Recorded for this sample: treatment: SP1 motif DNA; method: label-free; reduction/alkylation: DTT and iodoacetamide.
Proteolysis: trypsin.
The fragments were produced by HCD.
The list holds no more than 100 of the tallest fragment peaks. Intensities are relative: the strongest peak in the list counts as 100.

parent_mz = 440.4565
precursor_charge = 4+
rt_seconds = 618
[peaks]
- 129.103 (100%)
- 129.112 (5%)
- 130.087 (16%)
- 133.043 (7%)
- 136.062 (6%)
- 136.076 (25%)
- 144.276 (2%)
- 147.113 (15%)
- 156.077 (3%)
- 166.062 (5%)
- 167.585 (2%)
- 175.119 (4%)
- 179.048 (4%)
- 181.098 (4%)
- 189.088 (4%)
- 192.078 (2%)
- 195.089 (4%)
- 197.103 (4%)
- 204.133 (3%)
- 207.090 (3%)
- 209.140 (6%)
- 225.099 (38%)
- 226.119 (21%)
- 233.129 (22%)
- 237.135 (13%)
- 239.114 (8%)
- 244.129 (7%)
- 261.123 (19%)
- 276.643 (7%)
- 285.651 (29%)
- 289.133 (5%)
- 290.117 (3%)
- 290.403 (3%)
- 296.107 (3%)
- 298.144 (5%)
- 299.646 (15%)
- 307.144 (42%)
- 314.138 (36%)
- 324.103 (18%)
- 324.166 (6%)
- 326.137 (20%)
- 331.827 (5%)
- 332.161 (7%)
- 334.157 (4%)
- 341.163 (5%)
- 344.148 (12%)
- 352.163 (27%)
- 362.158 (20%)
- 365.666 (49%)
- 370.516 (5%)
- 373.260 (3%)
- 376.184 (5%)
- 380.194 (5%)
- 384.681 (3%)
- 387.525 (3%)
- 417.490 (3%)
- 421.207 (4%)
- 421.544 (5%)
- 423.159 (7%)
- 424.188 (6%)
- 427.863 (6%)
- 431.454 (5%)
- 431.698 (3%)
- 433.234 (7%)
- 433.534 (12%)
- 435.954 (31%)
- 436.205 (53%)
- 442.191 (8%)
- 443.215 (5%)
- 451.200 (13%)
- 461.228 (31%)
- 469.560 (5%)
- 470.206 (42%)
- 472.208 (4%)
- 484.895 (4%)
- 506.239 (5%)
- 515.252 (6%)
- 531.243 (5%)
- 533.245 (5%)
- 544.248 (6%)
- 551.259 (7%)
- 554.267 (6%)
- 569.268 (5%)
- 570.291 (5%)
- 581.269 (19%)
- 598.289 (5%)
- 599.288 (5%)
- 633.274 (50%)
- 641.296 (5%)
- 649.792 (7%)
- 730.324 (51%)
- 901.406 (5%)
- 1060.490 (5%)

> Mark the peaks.
y1 +K 147.113, y2 +C(+57.02) 307.144, y3 +Y 470.206, y4 +Y 633.274, y5 +P 730.324, y5 2+ 365.666, y8 +SDK 1060.490, y9 2+ +T 581.269, y10 2+ +H 649.792, y10 3+ 433.534, b2 +HS 225.099, b3 +H 362.158, b4 +V 461.228, b5 +H 598.289, b5 2+ 299.646, b8 +TSD 901.406, b8 2+ 451.200, b9 2+ +K 515.252, b10 3+ +P 376.184, b12 3+ +YY 484.895, y1-H2O 129.103, y1-NH3 130.087, y2-H2O 289.133, y2-NH3 290.117, y6-NH3 2+ 421.207, b2-H2O 207.090, b3-H2O 344.148, b4-H2O 443.215, b6-H2O 2+ 341.163, b7-H2O 2+ 384.681, b8-H2O 2+ 442.191, b9-H2O 2+ 506.239, a2 197.103, a3 334.157, a4 433.234, a5 570.291, precursor-H2O 4+ 435.954, precursor-NH3 4+ 436.205, int TS 189.088, int HV-CO 209.140, int PY-CO 233.129, int HV 237.135, int HT 239.114, int DK 244.129, int PY 261.123, int YC(+57.02)-CO 296.107, int YC(+57.02) 324.103, int SHV 324.166, int PYY 424.188, C(cam) immonium 133.043, Y immonium 136.076

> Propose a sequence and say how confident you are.
  HSHVHTSDKPYYC(+57.02)K | 99%

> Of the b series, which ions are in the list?
b2, b3, b4, b5, b8, b9, b10 and b12.

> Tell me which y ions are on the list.
y1, y2, y3, y4, y5, y8, y9 and y10.

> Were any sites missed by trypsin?
Zero missed sites.

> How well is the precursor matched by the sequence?
That is an error of +1.4 ppm, since the calculated m/z is 440.4559.